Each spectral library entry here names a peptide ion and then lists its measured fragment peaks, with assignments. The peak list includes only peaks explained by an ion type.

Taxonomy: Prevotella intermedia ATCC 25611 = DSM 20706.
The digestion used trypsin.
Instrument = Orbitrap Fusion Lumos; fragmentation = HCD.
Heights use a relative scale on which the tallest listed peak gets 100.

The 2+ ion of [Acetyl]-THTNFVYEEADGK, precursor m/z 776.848
204.134	100 (y2)
1273.578	79 (y11 iso1)
263.114	76 (b2-H2O)
1272.573	67 (y11)
811.348	63 (y7)
319.161	50 (y3)
390.199	45 (y4)
519.241	38 (y5)
110.071	36 (Imm-H)
364.162	36 (b3-H2O)
129.102	35 (y1-H2O)
1171.528	31 (y10)
648.285	30 (y6)
625.275	26 (b5-H2O)
281.125	25 (b2)
363.167	25 (b6-NH3++)
768.349	24 (prec-H2O++ iso1)
147.113	24 (y1)
724.342	24 (b6-H2O)
910.415	23 (y8)
767.846	20 (prec-H2O++)
705.823	19 (y12++ iso1)
1057.483	18 (y9)
239.114	17 (int HT)
293.114	17 (int YE)
136.076	16 (Imm-Y)
253.130	15 (a2)
643.283	14 (b5)
186.124	14 (y2-H2O)
422.156	13 (int YEE)
478.205	13 (b4-H2O)
501.230	12 (y5-H2O)
742.351	12 (b6)
130.086	12 (y1-NH3)
462.235	11 (int TNFV)
361.187	11 (int NFV)
705.319	11 (y12++)
382.172	10 (b3)
496.216	9 (b4)
187.107	8 (y2-NH3)
353.157	8 (int HTN)
1016.443	8 (b8-H2O)
Confidence: highly likely, 90%

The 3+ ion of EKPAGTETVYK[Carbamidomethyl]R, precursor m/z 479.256
240.134	100 (b2-H2O)
589.812	95 (y10++)
523.299	91 (y3)
1010.526	57 (y8)
723.415	55 (y5)
622.368	40 (y4)
169.097	35 (b3-H2O++)
175.119	34 (y1)
226.119	34 (int PAG)
1081.562	31 (y9)
852.458	26 (y6)
541.286	23 (y9++)
580.807	23 (y10-H2O++)
953.502	22 (y7)
505.767	20 (y8++)
360.235	18 (y2)
393.544	16 (y10+++)
102.055	15 (a1)
327.167	12 (int PAGT)
695.335	11 (b7-H2O)
566.292	10 (b6-H2O)
362.211	10 (y5++)
456.209	10 (int PAGTE)
496.761	9 (y8-H2O++)
262.153	9 (y3++)
796.382	9 (b8-H2O)
557.257	9 (int PAGTET)
136.075	8 (Imm-Y)
532.280	8 (y9-H2O++)
311.687	8 (y4++)
992.515	8 (y8-H2O)
713.345	6 (b7)
1063.559	5 (y9-H2O)
426.732	5 (y6++)
477.258	5 (y7++)
Confidence: highly likely, 90%

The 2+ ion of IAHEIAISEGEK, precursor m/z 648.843
556.783	100 (y10++)
975.499	52 (y9)
846.457	48 (y8)
733.373	38 (y7)
322.187	33 (b3)
451.230	30 (b4)
110.071	26 (Imm-H)
592.302	25 (y11++)
549.252	25 (y5)
267.109	20 (int HE)
333.177	19 (y3)
662.336	13 (y6)
564.314	13 (b5)
635.352	12 (b6)
147.113	12 (y1)
129.102	11 (y1-H2O)
209.103	11 (int AH)
1112.557	8 (y10)
338.146	8 (int AHE)
748.436	7 (b7)
957.488	7 (y9-H2O)
423.236	6 (a4)
462.220	5 (y4)
380.193	5 (int HEI)
185.128	4 (b2)
157.133	4 (a2)
239.114	4 (int HE-CO)
130.086	4 (y1-NH3)
547.778	4 (y10-H2O++)
304.177	4 (b3-H2O)
362.183	4 (int HEI-H2O)
249.098	4 (int HE-H2O)
536.319	3 (a5)
102.055	3 (Imm-E)
1183.595	3 (y11)
583.297	3 (y11-H2O++)
258.145	3 (y2-H2O)
314.172	3 (int EIA)
639.841	2 (prec-H2O++)
181.108	2 (int AH-CO)
276.156	2 (y2)
403.147	2 (int SEGE)
828.449	2 (y8-H2O)
444.210	2 (y4-H2O)
1021.535	2 (b10)
217.082	2 (int SE)
Confidence: almost certain, 99%